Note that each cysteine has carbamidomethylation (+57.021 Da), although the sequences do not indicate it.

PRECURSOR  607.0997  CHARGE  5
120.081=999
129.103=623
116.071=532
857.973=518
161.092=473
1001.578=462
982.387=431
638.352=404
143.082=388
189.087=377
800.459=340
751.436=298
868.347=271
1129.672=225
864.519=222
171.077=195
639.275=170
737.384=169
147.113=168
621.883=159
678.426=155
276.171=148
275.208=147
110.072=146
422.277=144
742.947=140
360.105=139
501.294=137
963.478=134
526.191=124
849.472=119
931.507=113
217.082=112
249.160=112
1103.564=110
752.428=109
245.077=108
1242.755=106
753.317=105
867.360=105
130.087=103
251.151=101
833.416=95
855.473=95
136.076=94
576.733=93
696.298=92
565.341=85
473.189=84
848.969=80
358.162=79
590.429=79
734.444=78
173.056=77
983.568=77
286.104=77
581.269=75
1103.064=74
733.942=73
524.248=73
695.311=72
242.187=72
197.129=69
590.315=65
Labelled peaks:
m/z 147.113: y1 +K
m/z 275.208: y2 +K
m/z 422.277: y3 +F
m/z 638.352: y5 +SE
m/z 751.436: y6 +I
m/z 251.151: y6(3+)
m/z 864.519: y7 +L
m/z 1001.578: y8 +H
m/z 501.294: y8(2+)
m/z 1129.672: y9 +K
m/z 565.341: y9(2+)
m/z 1242.755: y10 +I
m/z 621.883: y10(2+)
m/z 678.426: y11(2+) +I
m/z 742.947: y12(2+) +E
m/z 800.459: y13(2+) +D
m/z 857.973: y14(2+) +D
m/z 931.507: y15(2+) +F
m/z 1103.064: y19(2+)
m/z 189.087: b2 +ST
m/z 129.103: y1-H2O
m/z 130.087: y1-NH3
m/z 983.568: y8-H2O
m/z 733.942: y12-H2O(2+)
m/z 848.969: y14-H2O(2+)
m/z 171.077: b2-H2O
m/z 286.104: b3-H2O
m/z 576.733: b12-H2O(2+)
m/z 161.092: a2
m/z 173.056: N[Deamidated]G internal
m/z 217.082: TN[Deamidated] internal
m/z 242.187: IK internal
m/z 245.077: DE internal
m/z 276.171: FK internal
m/z 358.162: DEI internal
m/z 360.105: DDE internal
m/z 473.189: DDEI internal
m/z 110.072: H immonium
m/z 120.081: F immonium
m/z 734.444: y12-H2O(2+) iso1
m/z 752.428: y6 iso1
m/z 849.472: y14-H2O(2+) iso1
m/z 1103.564: y19(2+) iso1
Likeliest peptide: STN[Deamidated]GDTHLGGDNFDDEIIKHLISEFKK, probability 0.90 / STNGDTHLGGDN[Deamidated]FDDEIIKHLISEFKK, probability 0.05
Localization is not certain.
Modified residues: deamidation on N3
Chemical formula: C132H203N35O47
Matched intensity: 72%
Measured neutral mass: 3030.462 Da
Order not fixed by the main ion series: S1-T2, N3-L8, G9-N12, S23-E24

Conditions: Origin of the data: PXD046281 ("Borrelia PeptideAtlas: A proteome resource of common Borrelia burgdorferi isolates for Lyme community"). Sample: Borreliella burgdorferi. The sample: run type: fraction series; strain: B31-5A4; extract: total proteome, high pH reversed-phase fractionation; fraction: fraction 6.